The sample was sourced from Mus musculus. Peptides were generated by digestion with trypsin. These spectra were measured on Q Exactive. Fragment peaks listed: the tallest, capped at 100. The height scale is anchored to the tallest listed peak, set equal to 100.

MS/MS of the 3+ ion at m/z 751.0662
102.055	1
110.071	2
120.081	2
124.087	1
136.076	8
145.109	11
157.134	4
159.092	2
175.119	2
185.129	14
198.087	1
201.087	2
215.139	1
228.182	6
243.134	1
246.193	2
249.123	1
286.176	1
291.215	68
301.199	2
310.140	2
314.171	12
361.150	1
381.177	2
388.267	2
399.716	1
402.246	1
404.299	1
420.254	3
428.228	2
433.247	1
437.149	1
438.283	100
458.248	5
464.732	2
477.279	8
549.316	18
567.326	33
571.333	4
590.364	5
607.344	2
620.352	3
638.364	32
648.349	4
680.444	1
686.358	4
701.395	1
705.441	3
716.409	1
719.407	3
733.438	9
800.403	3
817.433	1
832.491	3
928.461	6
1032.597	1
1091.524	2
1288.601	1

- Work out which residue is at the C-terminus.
  Lysine, i.e. K.

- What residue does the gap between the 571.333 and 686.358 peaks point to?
  Difference 115.025, in line with aspartate (D) (residue mass 115.027).

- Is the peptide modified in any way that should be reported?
  Yes, it carries an iTRAQ 4-plex tag on the N-terminus and an iTRAQ 4-plex tag on K17.

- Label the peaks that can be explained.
  291.215 is y1, 145.109 is whole tag, 477.279 is y3, 136.076 is imm. Y, 928.461 is b7, 458.248 is b3, 590.364 is y4, 571.333 is b4, 686.358 is b5, 832.491 is y6, 719.407 is y5, 800.403 is b6, 420.254 is y2, 1091.524 is b8, 1032.597 is y8, 402.246 is y2-H2O, 701.395 is y5-H2O, 1288.601 is b10-H2O, 102.055 is imm. E

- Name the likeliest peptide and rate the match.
  (+144.10)-QGQIDNQYQSLLELGEK(+144.10), almost certain